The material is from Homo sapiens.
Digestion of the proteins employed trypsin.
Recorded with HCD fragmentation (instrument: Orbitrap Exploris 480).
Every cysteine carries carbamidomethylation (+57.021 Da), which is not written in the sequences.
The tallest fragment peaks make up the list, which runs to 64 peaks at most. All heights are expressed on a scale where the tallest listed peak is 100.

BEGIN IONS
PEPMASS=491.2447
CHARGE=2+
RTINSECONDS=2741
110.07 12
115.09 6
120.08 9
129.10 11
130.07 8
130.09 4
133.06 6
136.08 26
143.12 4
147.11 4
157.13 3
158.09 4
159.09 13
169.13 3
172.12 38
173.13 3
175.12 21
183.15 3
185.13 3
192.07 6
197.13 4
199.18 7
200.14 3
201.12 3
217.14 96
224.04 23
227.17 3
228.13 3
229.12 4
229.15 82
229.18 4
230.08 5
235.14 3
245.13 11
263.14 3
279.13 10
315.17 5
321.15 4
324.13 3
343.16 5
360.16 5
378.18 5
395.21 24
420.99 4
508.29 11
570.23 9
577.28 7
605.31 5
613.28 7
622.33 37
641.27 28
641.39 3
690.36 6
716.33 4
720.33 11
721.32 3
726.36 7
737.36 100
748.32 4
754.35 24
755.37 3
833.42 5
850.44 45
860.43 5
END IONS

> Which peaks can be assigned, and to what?
- 175.12: y1 +R
- 395.21: y3 +GY
- 508.29: y4 +L
- 622.33: y5 +N
- 737.36: y6 +D
- 850.44: y7 +L
- 245.13: b2 +ML
- 360.16: b3 +D
- 158.09: y1-17
- 321.15: y2-17
- 378.18: y3-17
- 605.31: y5-17
- 720.33: y6-17
- 217.14: a2
- 200.14: internal NL-28
- 228.13: internal NL
- 230.08: internal DN
- 343.16: internal LDN
- 136.08: imm. Y

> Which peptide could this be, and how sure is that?
MLDNLGYR
Est. probability: 99%

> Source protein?
Beta-adducin (ADD2, P35612), residues 371 to 378 (other genes whose proteins hold it: 1).